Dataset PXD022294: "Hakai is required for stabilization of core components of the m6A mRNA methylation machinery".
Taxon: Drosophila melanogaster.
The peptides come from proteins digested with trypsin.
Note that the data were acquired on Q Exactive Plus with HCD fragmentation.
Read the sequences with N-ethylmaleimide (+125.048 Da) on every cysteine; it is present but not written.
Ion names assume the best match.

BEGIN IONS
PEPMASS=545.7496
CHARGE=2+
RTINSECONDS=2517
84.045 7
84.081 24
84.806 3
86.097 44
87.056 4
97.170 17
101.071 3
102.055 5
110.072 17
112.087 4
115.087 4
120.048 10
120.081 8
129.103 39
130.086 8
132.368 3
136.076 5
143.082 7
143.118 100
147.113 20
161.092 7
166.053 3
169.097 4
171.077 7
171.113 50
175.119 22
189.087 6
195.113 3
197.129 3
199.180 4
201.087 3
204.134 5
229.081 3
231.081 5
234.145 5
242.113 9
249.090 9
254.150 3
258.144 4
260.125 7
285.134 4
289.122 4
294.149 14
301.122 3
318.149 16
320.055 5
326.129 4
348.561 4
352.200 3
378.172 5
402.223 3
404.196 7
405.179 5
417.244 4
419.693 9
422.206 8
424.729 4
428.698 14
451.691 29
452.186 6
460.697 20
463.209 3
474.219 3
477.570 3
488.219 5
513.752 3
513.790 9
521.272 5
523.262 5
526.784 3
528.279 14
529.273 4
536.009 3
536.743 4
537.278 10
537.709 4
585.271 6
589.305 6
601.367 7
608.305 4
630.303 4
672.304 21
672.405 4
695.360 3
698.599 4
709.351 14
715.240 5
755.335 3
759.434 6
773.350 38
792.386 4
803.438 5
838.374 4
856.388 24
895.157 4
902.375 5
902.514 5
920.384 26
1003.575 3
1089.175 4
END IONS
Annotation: {"147.11": "y1 +K", "294.15": "y2 +M[Oxidation]", "422.21": "y3 +Q", "585.27": "y4 +Y", "672.30": "y5 +S", "773.35": "y6 +T", "920.38": "y7 +M[Oxidation]", "460.70": "y7 2+", "171.11": "b2 +GI", "318.15": "b3 +M[Oxidation]", "129.10": "y1-H2O", "130.09": "y1-NH3", "404.20": "y3-H2O", "405.18": "y3-NH3", "521.27": "y4-CH4SO", "608.31": "y5-CH4SO", "709.35": "y6-CH4SO", "755.34": "y6-H2O", "378.17": "y6-H2O 2+", "856.39": "y7-CH4SO", "902.38": "y7-H2O", "428.70": "y7-CH4SO 2+", "451.69": "y7-H2O 2+", "452.19": "y7-NH3 2+", "254.15": "b3-CH4SO", "488.22": "b5-H2O", "143.12": "a2", "513.75": "precursor-CH4SO 2+", "536.74": "precursor-H2O 2+", "161.09": "TS-CO internal", "171.08": "TS-H2O internal", "189.09": "TS internal", "231.08": "M[Oxidation]T-H2O internal", "249.09": "M[Oxidation]T internal", "84.05": "imm(Q-NH3)", "84.08": "imm(K-NH3)", "86.10": "imm(L/I)", "101.07": "imm(Q)", "136.08": "imm(Y)"}
First choice: GIM[Oxidation]TSYQM[Oxidation]K - high
Modifications: oxidation on M3 and oxidation on M8
Formula: C45H75N11O16S2
Intensity explained: 65%
Backbone bonds with an ion: 7 of 8
From protein: SD03094p (mop, Q960G3)
Location: 1803-1811
Observed mass: 1089.485 Da